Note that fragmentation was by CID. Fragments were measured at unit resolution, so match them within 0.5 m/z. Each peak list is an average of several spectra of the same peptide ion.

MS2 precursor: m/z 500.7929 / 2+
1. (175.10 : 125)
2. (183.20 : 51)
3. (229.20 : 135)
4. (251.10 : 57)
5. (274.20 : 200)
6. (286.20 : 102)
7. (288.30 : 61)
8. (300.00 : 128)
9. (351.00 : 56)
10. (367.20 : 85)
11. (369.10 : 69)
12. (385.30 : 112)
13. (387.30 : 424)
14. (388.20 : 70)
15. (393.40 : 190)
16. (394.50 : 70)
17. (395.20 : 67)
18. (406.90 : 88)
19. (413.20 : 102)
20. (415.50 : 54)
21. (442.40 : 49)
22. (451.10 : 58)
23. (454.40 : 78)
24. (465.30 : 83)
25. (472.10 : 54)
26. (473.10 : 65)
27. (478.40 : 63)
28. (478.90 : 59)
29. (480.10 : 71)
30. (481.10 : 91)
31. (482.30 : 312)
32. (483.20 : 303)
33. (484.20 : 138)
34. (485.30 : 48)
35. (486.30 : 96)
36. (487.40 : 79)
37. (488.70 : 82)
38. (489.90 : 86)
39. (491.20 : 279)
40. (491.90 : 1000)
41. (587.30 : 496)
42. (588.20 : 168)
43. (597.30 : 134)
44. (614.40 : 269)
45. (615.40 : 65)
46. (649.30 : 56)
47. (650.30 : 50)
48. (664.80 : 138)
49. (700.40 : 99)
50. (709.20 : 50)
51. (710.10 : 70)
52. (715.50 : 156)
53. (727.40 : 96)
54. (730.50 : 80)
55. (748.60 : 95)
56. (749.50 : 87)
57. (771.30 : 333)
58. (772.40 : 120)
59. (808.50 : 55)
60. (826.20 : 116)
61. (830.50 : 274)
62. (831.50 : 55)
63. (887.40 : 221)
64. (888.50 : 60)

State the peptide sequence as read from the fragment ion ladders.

The neutral mass calculated from the precursor m/z 500.7929 and charge 2+ is 999.571 Da.

y ladder as read from the C-terminus, with water plus a proton (19.018) as the base:
y1 175.10: +156.08 = R
y2 274.20: +99.10 = V
y3 387.30: +113.10 = L/I
y5 614.40: +227.10 = tentatively A + R, or K/Q + V, or L/I + N, order unknown
y6 715.50: +101.10 = T
y7 830.50: +115.00 = D
y8 887.40: +56.90 = G
Intact peptide (MH+) less the final y ion: 113.18 = L/I

b ions, from the N-terminus, starting at a proton (1.007):
b? 286.20: +285.19 = tentatively E + R, or V + W, order unknown
b? 727.40: +441.20 = a stretch of undetermined residues
Step from the final b ion to the whole peptide (MH+ - H2O): 255.17 = tentatively R + V, order unknown

Reading, N- to C-terminus: LGDT(227.10 Da)LVR (unresolved stretches are given as masses). Read L as L or I.

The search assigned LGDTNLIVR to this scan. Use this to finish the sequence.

227.10 Da is NL, whose residues add up to 227.127.
Its calculated mass is 999.571 Da, and the precursor gives 999.571.

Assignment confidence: secure
Fragment annotation: 175.10 [y1]; 274.20 [y2]; 286.20 [b3]; 387.30 [y3]; 388.20 [y3 isotope]; 491.90 [prec-18^2]; 597.30 [b6-17]; 614.40 [y5]; 615.40 [y5 isotope]; 715.50 [y6]; 727.40 [b7]; 808.50 [b8-18]; 830.50 [y7]; 831.50 [y7 isotope]; 887.40 [y8]; 888.50 [y8 isotope]